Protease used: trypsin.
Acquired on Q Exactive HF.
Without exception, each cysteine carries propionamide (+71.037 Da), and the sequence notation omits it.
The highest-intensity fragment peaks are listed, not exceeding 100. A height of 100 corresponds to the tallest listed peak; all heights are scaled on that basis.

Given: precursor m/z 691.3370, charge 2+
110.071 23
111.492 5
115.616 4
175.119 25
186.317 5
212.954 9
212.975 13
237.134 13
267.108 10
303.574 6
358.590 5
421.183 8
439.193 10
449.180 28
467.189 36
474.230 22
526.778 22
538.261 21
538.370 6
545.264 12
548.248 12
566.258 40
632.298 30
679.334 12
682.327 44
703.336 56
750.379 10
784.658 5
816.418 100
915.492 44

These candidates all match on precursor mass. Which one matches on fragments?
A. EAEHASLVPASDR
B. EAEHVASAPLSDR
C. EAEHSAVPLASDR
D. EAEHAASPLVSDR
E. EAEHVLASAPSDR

Choose E, EAEHVLASAPSDR.

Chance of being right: 0.99
Labelled peaks: [(816.418, "y8"), (703.336, "y7"), (915.492, "y9"), (682.327, "precursor-H2O 2+"), (566.258, "b5"), (467.189, "b4"), (632.298, "y6"), (449.180, "b4-H2O"), (175.119, "y1"), (110.071, "immonium H"), (526.778, "y10 2+"), (474.230, "y4"), (538.261, "a5"), (237.134, "HV internal"), (548.248, "b5-H2O"), (679.334, "b6"), (545.264, "y5"), (439.193, "a4"), (750.379, "b7"), (267.108, "EH internal")]